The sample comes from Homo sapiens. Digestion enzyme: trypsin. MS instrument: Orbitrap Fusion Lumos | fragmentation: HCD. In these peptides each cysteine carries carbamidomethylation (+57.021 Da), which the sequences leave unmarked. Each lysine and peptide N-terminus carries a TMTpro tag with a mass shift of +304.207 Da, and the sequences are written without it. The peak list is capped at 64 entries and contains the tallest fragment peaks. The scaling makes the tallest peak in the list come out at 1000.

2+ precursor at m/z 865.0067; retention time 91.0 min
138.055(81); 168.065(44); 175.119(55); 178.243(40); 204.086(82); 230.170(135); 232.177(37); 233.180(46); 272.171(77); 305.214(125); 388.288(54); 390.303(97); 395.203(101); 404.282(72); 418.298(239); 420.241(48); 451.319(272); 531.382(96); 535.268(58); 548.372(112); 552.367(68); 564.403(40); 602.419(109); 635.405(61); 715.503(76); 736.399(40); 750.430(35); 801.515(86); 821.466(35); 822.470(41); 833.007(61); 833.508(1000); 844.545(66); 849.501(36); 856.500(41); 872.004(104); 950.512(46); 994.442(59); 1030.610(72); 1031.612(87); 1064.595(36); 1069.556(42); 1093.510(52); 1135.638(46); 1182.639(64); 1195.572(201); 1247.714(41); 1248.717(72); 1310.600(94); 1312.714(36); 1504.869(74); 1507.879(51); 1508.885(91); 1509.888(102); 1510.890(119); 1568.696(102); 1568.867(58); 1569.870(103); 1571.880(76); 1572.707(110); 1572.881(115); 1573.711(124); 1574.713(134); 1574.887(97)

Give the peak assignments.
451.319 y1 | 418.298 b1 | 305.214 cleaved tag | 602.419 b3 | 390.303 a1 | 531.382 b2 | 1031.612 b7 iso1 | 715.503 b4 | 1030.610 b7 | 552.367 y2 | 844.545 b5 | 833.007 precursor-CH4SO^2 | 635.405 y3-CH4SO | 950.512 y6-CH4SO | 856.500 precursor-NH3^2 | 1247.714 y9-CH4SO | 821.466 y5-CH4SO | 750.430 y4-CH4SO

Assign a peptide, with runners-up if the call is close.
ILALEADM[Oxidation]TK (firm)

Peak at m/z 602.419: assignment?
The ion at m/z 602.419 is b3, corresponding to the first 3 residues (ILA), charge 1+.